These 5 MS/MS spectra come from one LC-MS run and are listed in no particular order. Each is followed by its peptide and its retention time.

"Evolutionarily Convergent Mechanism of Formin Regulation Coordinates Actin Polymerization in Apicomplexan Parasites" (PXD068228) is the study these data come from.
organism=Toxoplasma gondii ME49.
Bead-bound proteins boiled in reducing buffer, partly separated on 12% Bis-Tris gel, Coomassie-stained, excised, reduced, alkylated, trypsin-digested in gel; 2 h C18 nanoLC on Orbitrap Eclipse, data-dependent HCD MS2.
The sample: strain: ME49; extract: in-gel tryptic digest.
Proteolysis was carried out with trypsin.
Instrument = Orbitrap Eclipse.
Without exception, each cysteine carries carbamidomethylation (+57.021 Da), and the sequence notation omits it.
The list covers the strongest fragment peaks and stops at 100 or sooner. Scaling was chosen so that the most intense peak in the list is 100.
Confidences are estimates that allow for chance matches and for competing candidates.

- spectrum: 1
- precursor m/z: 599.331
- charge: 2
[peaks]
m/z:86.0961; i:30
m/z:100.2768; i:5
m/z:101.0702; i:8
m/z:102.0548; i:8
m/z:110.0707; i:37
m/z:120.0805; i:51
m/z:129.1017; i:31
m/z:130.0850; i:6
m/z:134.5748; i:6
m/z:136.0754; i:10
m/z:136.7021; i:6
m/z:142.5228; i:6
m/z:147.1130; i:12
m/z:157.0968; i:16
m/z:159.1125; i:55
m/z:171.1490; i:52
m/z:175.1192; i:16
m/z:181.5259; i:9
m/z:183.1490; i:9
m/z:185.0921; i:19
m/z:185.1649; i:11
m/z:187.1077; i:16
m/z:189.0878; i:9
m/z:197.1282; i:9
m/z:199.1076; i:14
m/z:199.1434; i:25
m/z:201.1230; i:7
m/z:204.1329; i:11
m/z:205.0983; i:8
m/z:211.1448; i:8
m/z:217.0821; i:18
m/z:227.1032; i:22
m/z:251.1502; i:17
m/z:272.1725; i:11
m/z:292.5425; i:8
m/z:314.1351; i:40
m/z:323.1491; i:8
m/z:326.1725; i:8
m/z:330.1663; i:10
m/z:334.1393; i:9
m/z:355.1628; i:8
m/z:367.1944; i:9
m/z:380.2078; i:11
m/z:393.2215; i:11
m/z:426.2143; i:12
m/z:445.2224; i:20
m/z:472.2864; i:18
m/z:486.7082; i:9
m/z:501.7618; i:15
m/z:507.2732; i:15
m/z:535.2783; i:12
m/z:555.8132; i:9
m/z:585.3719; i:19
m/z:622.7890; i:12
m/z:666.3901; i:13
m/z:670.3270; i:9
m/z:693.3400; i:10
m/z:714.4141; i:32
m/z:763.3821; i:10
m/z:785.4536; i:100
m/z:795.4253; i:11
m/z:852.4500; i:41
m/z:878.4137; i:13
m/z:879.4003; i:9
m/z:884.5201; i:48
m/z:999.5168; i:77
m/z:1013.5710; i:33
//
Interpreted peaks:
86.0961 → immonium L/I
102.0548 → immonium E
157.0968 → a2
175.1192 → y1
185.0921 → b2
272.1725 → y2
314.1351 → b3
326.1725 → int(PEV)
330.1663 → int(ELS)
472.2864 → y4
555.8132 → y10++
585.3719 → y5
714.4141 → y6
785.4536 → y7
884.5201 → y8
1013.5710 → y9
Leading candidate: SPEVAELSLPR [90%]
Elution time: 62.7 minutes

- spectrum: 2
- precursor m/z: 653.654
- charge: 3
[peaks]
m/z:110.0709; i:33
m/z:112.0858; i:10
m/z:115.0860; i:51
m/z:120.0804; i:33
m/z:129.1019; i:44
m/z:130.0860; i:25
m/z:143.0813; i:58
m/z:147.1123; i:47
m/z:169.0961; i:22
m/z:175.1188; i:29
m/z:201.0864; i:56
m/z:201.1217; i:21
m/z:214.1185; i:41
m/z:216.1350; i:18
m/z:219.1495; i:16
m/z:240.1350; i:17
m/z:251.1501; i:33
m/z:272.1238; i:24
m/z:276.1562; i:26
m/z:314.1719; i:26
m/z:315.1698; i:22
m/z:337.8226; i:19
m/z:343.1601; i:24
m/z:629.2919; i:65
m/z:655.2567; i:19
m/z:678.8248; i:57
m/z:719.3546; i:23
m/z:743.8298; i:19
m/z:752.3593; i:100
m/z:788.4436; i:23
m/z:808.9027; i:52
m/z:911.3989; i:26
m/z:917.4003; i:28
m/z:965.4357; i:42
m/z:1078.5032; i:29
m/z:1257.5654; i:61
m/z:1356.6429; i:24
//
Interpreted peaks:
110.0709 → immonium H
115.0860 → a2
120.0804 → immonium F
129.1019 → y1-H2O
130.0860 → y1-NH3
143.0813 → b2
147.1123 → y1
201.0864 → int(AE)
214.1185 → b3
272.1238 → int(AAE)
276.1562 → y2
314.1719 → int(AEL)
343.1601 → b4
629.2919 → y12++
678.8248 → y13++
719.3546 → y7
752.3593 → y14++
808.9027 → y15++
1257.5654 → y12
1356.6429 → y13
Leading candidate: AAAELFVGETNHSGDIAEK [99%]
Elution time: 51.5 minutes

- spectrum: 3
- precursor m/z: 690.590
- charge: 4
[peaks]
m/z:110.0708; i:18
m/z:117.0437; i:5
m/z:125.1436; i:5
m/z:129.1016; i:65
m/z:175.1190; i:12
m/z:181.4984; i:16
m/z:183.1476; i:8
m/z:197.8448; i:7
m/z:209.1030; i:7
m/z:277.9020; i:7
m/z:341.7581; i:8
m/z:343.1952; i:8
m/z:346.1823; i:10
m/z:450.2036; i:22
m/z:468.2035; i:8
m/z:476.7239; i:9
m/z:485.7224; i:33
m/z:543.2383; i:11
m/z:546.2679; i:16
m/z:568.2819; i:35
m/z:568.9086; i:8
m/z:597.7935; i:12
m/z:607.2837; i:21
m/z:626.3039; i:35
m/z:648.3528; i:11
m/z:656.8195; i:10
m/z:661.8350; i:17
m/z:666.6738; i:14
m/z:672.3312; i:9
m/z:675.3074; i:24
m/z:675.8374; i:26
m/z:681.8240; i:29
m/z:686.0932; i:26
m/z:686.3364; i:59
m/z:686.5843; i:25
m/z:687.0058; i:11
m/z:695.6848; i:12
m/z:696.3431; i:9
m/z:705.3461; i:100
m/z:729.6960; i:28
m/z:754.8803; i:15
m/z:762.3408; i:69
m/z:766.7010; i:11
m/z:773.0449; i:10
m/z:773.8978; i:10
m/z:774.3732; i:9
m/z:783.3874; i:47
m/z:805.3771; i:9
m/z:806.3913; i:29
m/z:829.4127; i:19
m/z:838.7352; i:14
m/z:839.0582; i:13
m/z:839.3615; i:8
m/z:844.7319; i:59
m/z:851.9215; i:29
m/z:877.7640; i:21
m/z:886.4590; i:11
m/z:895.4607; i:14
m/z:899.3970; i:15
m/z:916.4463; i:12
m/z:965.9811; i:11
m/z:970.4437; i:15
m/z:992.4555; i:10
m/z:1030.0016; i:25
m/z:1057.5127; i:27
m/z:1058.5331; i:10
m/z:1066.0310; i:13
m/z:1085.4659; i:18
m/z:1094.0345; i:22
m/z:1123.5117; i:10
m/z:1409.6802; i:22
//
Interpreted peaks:
110.0708 → immonium H
175.1190 → y1
209.1030 → int(AH)
343.1952 → b3
346.1823 → y3
450.2036 → y8++
476.7239 → y9-H2O++
485.7224 → y9++
543.2383 → y10++
546.2679 → y5
568.2819 → y16+++
597.7935 → b12++
607.2837 → y11++
626.3039 → b13++
648.3528 → int(PVKDAH)
656.8195 → y12++
666.6738 → b20+++
675.3074 → y6
675.8374 → b14++
686.0932 → p-H2O++++
686.3364 → p-NH3++++
686.5843 → p-NH3++++ iso1
687.0058 → y20+++
695.6848 → b21+++
696.3431 → y13-H2O++
705.3461 → y13++
729.6960 → y22+++
754.8803 → y14++
762.3408 → y7
773.8978 → b16++
774.3732 → y15-H2O++
783.3874 → y15++
806.3913 → y24+++
829.4127 → b9
844.7319 → y25+++
851.9215 → y16++
877.7640 → y26+++
886.4590 → b18-H2O++
895.4607 → b18++
899.3970 → y8
916.4463 → y17++
965.9811 → y18++
970.4437 → y9
1030.0016 → y20++
1057.5127 → b11
1085.4659 → y10
1094.0345 → y22++
1409.6802 → y13
Leading candidate: KVDTEGAGAVEHGVPVKDAHSEAEGNR [99%]
Elution time: 23.9 minutes

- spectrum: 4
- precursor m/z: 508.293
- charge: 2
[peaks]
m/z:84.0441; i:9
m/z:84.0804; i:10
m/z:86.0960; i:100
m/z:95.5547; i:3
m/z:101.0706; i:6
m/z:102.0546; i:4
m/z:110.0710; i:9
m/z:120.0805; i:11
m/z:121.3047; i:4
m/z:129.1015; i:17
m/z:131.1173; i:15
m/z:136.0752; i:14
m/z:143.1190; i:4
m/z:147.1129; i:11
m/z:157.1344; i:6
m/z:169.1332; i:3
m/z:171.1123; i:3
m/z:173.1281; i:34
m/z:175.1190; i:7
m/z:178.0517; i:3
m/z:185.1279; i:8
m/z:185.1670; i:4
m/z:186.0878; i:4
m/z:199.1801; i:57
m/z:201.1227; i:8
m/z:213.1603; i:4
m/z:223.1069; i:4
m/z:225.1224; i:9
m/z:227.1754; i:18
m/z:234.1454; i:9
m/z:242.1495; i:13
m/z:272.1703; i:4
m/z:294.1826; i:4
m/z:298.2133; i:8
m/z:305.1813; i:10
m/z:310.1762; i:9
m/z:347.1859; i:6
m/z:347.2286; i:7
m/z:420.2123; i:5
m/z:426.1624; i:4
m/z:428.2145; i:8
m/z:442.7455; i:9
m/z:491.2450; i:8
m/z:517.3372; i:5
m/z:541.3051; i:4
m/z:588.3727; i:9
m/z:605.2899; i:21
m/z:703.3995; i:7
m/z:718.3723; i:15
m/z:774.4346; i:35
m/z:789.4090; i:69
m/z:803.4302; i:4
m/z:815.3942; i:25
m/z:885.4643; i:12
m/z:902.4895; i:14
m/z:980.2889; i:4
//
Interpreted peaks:
84.0441 → immonium Q-NH3
84.0804 → immonium K-NH3
86.0960 → immonium L/I
101.0706 → immonium Q
129.1015 → y1-H2O
147.1129 → y1
225.1224 → b2-NH3
234.1454 → y2
242.1495 → b2
347.2286 → y3
428.2145 → b4
442.7455 → y9-H2O++
517.3372 → y5
588.3727 → y6
703.3995 → y7
774.4346 → y8
885.4643 → y9-NH3
902.4895 → y9
Leading candidate: LQADAGLISK [99%]
Elution time: 38.3 minutes

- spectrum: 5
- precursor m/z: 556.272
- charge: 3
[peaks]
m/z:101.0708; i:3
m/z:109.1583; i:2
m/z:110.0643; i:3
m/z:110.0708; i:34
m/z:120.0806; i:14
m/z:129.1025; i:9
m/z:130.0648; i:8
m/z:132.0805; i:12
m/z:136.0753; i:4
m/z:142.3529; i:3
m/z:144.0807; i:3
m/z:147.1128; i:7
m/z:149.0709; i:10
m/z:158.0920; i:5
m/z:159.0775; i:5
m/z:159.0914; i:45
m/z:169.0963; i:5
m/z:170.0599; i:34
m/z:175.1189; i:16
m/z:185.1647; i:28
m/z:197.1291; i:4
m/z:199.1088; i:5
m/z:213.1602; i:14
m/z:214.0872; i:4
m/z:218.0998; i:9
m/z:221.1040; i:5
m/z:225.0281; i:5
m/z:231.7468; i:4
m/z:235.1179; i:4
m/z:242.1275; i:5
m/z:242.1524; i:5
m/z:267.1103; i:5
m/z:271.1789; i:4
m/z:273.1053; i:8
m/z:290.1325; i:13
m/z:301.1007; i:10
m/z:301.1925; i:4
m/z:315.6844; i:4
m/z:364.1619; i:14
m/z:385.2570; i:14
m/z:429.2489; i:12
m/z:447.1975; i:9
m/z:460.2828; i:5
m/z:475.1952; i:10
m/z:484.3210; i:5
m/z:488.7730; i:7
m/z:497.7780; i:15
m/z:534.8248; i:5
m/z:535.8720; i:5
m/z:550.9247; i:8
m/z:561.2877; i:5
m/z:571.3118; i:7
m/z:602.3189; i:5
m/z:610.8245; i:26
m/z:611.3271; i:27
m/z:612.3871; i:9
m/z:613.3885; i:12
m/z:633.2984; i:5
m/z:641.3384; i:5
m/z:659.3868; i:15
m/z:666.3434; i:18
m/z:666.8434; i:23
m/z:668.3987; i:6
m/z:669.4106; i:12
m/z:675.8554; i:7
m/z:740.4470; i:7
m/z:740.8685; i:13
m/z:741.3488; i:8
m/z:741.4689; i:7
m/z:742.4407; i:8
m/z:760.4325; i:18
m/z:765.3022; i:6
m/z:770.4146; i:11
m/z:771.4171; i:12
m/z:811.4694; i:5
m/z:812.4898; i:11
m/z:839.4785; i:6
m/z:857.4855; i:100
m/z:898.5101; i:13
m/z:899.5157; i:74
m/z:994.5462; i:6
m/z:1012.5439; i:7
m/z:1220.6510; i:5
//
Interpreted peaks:
101.0708 → immonium Q
110.0708 → immonium H
158.0920 → y1-NH3
159.0914 → immonium W
175.1189 → y1
199.1088 → int(PT)
235.1179 → int(HP)
267.1103 → int(EH)
271.1789 → y2-NH3
290.1325 → a2
364.1619 → int(PEH)
429.2489 → y8++
460.2828 → y4
488.7730 → y9-H2O++
497.7780 → y9++
602.3189 → y11-NH3++
610.8245 → y11++
611.3271 → y11++ iso1
633.2984 → int(PEHPTA)
659.3868 → y6
666.3434 → y12-H2O++
666.8434 → y12-NH3++
740.8685 → y13++
760.4325 → y7
839.4785 → y8-H2O
857.4855 → y8
994.5462 → y9
1220.6510 → y11
Leading candidate: WMEPEHPTAQTAIR [99%]
Likely interfering peptide: VLSAQQVPLR/2 at m/z 555.84, with b2 213.1602, y3 385.2570, y5 612.3871, y6 740.4470, y8 898.5101
Elution time: 43.3 minutes